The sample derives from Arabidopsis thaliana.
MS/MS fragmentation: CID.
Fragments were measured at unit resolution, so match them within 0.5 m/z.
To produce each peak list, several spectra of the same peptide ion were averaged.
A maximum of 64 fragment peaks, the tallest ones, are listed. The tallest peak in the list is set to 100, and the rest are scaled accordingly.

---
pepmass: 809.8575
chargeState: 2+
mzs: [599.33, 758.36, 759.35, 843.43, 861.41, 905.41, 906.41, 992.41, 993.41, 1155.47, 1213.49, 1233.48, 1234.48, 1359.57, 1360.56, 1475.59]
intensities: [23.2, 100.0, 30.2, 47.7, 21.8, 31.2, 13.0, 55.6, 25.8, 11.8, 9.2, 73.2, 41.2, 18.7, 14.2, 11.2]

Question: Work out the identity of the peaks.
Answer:
| m/z | ion |
|---|---|
| 758.36 | y7 |
| 1233.48 | b9 |
| 992.41 | y9 |
| 843.43 | b6-H2O |
| 1234.48 | b9 isotope |
| 905.41 | y8 |
| 759.35 | y7 isotope |
| 993.41 | y9 isotope |
| 599.33 | a4 |
| 861.41 | b6 |
| 1359.57 | y12 |
| 1360.56 | y12 isotope |
| 906.41 | y8 isotope |
| 1155.47 | y10 |

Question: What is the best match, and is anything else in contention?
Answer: (+144.10)-DFGYSFPC(+57.02)DGPGR 0.99

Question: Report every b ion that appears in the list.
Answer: b6 and b9.

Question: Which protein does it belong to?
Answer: Photosystem I P700 chlorophyll a apoprotein A2 (psaB, P56767), residues 552 to 564.

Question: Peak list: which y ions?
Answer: y7, y8, y9, y10 and y12.

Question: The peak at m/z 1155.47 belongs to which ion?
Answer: The peak at m/z 1155.47 is the ion y10, which here means the last 10 residues (YSFPCDGPGR), charge 1+.